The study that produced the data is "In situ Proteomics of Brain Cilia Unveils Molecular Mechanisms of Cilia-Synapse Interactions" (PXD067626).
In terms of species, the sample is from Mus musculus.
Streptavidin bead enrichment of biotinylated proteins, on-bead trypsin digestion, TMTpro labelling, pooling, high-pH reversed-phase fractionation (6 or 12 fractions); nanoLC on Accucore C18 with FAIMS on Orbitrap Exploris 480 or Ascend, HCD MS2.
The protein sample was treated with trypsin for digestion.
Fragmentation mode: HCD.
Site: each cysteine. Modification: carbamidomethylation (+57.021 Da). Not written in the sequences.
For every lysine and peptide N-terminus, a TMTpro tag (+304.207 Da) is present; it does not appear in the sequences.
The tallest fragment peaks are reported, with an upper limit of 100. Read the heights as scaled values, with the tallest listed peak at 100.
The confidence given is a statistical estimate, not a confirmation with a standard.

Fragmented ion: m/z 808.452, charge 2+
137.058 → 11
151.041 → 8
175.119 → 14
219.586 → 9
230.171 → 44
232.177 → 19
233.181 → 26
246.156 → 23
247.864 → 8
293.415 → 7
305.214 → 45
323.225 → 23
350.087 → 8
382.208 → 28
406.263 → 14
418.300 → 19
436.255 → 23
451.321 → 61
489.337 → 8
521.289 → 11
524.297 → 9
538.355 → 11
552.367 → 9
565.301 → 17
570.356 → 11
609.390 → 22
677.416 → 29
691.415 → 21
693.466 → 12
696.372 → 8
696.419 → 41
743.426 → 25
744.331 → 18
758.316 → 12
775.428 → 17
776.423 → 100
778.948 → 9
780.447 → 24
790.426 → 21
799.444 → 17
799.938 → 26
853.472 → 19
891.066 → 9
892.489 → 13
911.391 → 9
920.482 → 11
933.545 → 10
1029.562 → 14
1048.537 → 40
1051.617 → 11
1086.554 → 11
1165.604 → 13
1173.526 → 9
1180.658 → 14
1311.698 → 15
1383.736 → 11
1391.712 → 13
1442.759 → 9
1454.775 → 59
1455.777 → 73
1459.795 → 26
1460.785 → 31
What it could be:
* MENQLSASK: almost certain, 99%
Mods: only the fixed ones
Molecular formula: C56[13C]14H120N14[15N]4O22S
Theoretical neutral mass: 1614.8896 Da
Explained intensity: 25%
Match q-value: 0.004
Protein match: Microtubule-actin cross-linking factor 1, isoforms 6/7 (Macf1, Q69ZZ9)
Location: 2270-2278
Taxon: Mus musculus
Order taken from the database: N3-L5
Ions assigned:
mz,ion
305.214,intact tag
436.255,b1
451.321,y1
538.355,y2
565.301,b2
609.390,y3
696.419,y4
799.444,p-H2O++
799.938,p-NH3++
892.489,a5
920.482,b5
1051.617,y7
1165.604,b8
1180.658,y8